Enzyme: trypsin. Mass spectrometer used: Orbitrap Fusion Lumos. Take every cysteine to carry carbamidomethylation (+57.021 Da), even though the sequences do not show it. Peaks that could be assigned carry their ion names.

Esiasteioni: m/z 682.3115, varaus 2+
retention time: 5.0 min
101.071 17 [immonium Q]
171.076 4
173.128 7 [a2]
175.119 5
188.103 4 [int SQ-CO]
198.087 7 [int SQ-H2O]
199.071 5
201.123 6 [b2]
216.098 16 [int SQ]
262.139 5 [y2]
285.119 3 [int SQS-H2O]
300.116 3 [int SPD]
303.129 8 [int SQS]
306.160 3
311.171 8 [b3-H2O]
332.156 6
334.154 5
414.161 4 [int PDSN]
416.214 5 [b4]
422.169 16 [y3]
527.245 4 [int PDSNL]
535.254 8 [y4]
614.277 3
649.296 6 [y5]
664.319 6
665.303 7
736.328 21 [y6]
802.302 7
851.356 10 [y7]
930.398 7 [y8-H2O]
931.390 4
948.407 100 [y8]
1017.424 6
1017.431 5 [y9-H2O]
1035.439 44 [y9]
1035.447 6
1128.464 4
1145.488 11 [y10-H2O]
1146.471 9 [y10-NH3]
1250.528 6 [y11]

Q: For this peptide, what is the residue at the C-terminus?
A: Lysine, symbol K.

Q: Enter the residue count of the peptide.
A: A total of 12 residues.

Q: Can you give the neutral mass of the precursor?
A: 1362.608 Da, calculated as (m/z − 1.00728) × 2.

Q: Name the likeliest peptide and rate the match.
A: LSQSPDSNLCDK
Match confidence: 99%
Other possibilities: none in contention

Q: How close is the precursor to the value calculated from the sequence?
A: The error is -0.1 ppm, given a calculated m/z of 682.3115.